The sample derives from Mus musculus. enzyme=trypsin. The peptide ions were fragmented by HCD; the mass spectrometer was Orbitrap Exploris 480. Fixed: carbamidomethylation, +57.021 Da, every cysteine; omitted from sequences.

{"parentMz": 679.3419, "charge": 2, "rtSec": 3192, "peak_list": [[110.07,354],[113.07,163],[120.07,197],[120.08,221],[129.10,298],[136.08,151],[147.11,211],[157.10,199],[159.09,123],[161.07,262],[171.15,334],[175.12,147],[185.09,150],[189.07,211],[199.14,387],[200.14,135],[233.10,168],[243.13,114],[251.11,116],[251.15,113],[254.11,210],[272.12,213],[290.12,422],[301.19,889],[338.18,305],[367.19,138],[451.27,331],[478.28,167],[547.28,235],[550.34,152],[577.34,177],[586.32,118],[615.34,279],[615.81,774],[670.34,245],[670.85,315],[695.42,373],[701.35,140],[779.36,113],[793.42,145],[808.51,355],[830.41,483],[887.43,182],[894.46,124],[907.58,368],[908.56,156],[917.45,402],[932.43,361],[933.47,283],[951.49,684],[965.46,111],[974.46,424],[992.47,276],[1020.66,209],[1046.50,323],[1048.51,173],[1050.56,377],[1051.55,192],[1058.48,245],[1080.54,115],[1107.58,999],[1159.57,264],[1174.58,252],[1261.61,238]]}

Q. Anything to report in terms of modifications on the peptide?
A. No.

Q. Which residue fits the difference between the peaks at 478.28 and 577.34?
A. Delta = 99.06; match: valine (V) (residue mass 99.07).

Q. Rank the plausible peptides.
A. NLLHVTDTGVGMT 99%

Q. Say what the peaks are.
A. imm(H) = 110.07, y1 = 120.07, a2 = 200.14, y2-H2O = 233.10, y2 = 251.11, y3-H2O = 290.12, internal HVT = 338.18, internal LHVT = 451.27, b4 = 478.28, b5 = 577.34, precursor-H2O++ = 670.34, precursor-H2O++ isotope = 670.85, b7 = 793.42, b8 = 894.46, b9 = 951.49, b10 = 1050.56, b11 = 1107.58

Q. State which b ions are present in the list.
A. b4, b5, b7, b8, b9, b10 and b11.

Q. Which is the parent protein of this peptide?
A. Endoplasmin (Hsp90b1, P08113), residues 143 to 155.